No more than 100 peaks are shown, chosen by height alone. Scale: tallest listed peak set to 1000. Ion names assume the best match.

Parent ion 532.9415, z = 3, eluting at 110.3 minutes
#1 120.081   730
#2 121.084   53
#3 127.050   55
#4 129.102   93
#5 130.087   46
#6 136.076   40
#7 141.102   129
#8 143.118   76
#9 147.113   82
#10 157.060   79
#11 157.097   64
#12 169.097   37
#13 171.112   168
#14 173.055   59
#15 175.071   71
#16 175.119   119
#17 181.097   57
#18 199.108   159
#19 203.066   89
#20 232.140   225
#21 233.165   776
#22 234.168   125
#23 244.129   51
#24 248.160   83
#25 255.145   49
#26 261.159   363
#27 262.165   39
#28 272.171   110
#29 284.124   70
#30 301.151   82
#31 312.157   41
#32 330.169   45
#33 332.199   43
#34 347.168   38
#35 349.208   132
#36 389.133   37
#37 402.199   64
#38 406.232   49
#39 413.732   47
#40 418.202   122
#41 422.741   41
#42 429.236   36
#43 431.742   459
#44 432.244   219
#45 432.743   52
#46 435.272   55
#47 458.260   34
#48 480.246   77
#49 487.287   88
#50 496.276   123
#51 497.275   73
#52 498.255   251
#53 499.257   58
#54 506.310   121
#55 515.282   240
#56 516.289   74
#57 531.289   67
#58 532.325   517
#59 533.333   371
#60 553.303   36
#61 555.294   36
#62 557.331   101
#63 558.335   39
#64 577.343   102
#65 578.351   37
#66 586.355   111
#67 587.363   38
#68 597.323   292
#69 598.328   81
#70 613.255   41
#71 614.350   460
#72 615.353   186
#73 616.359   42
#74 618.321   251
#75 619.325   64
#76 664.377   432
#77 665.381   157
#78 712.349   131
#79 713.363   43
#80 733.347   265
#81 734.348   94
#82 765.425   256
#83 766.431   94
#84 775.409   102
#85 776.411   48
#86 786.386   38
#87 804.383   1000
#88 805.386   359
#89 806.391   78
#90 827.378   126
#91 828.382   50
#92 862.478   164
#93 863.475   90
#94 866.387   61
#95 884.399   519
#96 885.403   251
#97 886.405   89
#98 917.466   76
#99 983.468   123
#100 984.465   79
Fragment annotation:
y1 +K	147.113
y2 +T	248.160
y3 +T	349.208
y4 +F	496.276
y5 +T	597.323
y6 +D	712.349
y7 +D	827.378
y8 +G	884.399
y9 +V	983.468
b2 +(cam)-KD	301.151
b3 +T	402.199
b4 +L	515.282
b5 +V	614.350
y1-18	129.102
y1-17	130.087
y8-18	866.387
b2-17	284.124
b4-17	498.255
a4	487.287
a5	586.355
internal GDDT	389.133
internal DTLV	429.236
imm. F	120.081
imm. F 13C	121.084
y4 13C	497.275
b4-17 13C	499.257
b4 13C	516.289
a5 13C	587.363
y5 13C	598.328
b5 13C	615.353
b5 13C2	616.359
y7 13C	828.382
y8 13C	885.403
y8 13C2	886.405
y9 13C	984.465
Peptide matches:
1) (cam)-KDTLVVGDDTFTTK: 0.80
2) K(cam)DTLVVGDDTFTTK: 0.05
Neutral mass: 1595.803 Da

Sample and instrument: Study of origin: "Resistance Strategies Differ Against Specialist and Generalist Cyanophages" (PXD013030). The study examines how naturally resistant marine Synechococcus cyanobacteria resist infection by specialist and generalist cyanophages, and whether resistance acts outside the cell (blocking entry) or inside it (arrest during infection). Proteomics was run on cyanobacterial cultures infected with cyanophages, plus an uninfected culture. Sample details: organism: Synechococcus; treatment: cyanophage infection. Cleaved with trypsin. Instrument: Q Exactive; fragmentation: HCD.